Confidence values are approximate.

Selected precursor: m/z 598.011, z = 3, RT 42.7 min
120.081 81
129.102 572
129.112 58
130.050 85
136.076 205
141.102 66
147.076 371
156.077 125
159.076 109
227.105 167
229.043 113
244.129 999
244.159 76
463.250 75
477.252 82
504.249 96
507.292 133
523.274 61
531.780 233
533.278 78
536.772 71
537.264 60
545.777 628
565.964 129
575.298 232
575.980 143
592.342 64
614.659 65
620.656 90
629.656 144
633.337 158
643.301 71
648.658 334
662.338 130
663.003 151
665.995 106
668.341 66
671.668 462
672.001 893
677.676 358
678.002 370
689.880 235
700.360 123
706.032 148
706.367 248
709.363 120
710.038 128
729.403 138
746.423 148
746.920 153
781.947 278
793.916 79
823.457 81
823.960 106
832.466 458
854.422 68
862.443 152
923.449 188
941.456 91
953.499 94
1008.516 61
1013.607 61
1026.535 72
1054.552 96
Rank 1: KTALIHDGLARGIREAA (strong)
Share of listed intensity explained: 16%; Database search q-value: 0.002; Protein match: Small ribosomal subunit protein eS12 (RPS12, P25398); Position in protein: 23-39; Species: Homo sapiens; Observed mass: 1791.011 Da
Peak identities:
129.11 → immonium R
507.29 → y10++
592.34 → parent-NH3+++
633.34 → y12++
689.88 → y13++
746.42 → y14++
746.92 → y14++ isotope
781.95 → y15++
823.46 → y16-H2O++
823.96 → y16-NH3++
832.47 → y16++

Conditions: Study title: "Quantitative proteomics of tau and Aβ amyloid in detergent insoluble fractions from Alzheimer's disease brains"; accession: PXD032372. Species: Homo sapiens. Sarkosyl-insoluble pellets from frontal cortex of Alzheimer's disease brains were analysed by quantitative proteomics to measure amyloid-beta and tau peptides and their modifications. All runs are from AD brains; there is no control group. The sample: material: frontal cortex; clinical group: Alzheimer's disease. Cleaved with Lys-N. The spectra come from Orbitrap Eclipse, and fragmentation was by HCD.